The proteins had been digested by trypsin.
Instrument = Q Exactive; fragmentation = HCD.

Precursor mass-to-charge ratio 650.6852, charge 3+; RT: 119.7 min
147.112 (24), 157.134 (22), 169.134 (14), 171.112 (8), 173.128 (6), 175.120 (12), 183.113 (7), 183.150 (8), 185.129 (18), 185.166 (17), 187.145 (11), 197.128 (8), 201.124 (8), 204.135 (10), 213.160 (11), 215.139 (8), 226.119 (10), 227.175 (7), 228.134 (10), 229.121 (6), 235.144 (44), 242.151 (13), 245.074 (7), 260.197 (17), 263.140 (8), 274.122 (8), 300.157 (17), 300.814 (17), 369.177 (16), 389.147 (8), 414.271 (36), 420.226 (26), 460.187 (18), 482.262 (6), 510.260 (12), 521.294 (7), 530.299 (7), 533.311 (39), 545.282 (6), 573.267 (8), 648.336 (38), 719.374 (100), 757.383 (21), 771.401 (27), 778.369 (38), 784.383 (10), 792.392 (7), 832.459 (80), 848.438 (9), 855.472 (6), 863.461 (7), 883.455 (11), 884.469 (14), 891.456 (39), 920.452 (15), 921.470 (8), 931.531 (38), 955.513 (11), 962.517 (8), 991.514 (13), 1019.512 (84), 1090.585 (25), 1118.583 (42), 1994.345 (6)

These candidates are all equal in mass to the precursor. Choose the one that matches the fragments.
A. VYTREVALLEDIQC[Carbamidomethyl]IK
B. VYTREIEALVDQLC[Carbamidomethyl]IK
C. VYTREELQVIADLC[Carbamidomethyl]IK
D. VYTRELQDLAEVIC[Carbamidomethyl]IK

C, i.e. VYTREELQVIADLC[Carbamidomethyl]IK.

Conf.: 0.99
Annotation: y1 = 147.112, int(IA-CO) = 157.134, int(IA) = 185.129, int(VI-CO) = 185.166, int(VI) = 213.160, int(QV) = 228.134, a2 = 235.144, int(LQ) = 242.151, y2 = 260.197, b2 = 263.140, int(LC[Carbamidomethyl]) = 274.122, int(IAD) = 300.157, int(DLC[Carbamidomethyl]) = 389.147, y3 = 420.226, int(ADLC[Carbamidomethyl]) = 460.187, b8^2+ = 510.260, y9-H2O^2+ = 521.294, y9^2+ = 530.299, y4 = 533.311, y5 = 648.336, y6 = 719.374, b6 = 778.369, y7 = 832.459, a7 = 863.461, b7 = 891.456, y8 = 931.531, a8 = 991.514, b8 = 1019.512, a9 = 1090.585, b9 = 1118.583